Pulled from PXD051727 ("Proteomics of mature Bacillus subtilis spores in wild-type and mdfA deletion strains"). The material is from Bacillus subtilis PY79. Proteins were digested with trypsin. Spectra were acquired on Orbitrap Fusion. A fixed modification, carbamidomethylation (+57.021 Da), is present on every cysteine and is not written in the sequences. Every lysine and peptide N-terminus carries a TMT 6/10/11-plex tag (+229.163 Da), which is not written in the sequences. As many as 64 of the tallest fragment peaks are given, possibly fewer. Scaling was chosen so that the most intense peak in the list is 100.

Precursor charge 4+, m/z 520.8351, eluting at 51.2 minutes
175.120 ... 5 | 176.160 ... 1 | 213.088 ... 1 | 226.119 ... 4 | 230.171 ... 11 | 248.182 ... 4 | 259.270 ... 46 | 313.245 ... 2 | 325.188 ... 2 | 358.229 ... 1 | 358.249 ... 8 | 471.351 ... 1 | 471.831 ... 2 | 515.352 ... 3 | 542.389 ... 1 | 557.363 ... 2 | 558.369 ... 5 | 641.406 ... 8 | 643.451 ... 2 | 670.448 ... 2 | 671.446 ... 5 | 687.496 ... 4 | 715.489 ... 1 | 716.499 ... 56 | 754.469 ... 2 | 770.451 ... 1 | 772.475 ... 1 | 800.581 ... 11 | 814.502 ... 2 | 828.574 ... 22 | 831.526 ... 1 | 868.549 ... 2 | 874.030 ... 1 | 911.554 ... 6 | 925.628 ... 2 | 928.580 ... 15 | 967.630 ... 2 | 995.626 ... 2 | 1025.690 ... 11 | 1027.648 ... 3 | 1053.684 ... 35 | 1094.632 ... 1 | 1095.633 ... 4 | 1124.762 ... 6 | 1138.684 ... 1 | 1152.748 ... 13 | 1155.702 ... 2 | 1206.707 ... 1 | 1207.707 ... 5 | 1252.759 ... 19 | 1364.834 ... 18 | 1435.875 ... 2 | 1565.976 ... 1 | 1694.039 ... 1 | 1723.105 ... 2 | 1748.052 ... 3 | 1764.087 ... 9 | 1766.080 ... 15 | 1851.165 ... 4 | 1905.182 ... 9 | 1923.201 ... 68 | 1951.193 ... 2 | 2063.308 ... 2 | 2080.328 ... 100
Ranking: {"QKLPQVPDALKR": 0.99}
Mods: only the fixed ones
Intensity explained: 62%
Bonds covered: 10 of 11
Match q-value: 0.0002
Taxon: Bacillus subtilis
Measured neutral mass: 2079.311 Da
Order taken from the database: L10-K11
Fragment annotation:
175.120: y_1
716.499: y_4
831.526: y_5
928.580: y_6
1027.648: y_7
1155.702: y_8
1252.759: y_9
1723.105: y_11
358.229: b_1
715.489: b_2
358.249: b_2++
828.574: b_3
925.628: b_4
1053.684: b_5
1152.748: b_6
1364.834: b_8
1435.875: b_9
515.352: y_2-NH3
814.502: y_5-NH3
911.554: y_6-NH3
1138.684: y_8-NH3
687.496: a_2
800.581: a_3
1025.690: a_5
1124.762: a_6
2080.328: p
325.188: int(PQV)
542.389: int(ALK)
754.469: int(PDALK)
230.171: tag ion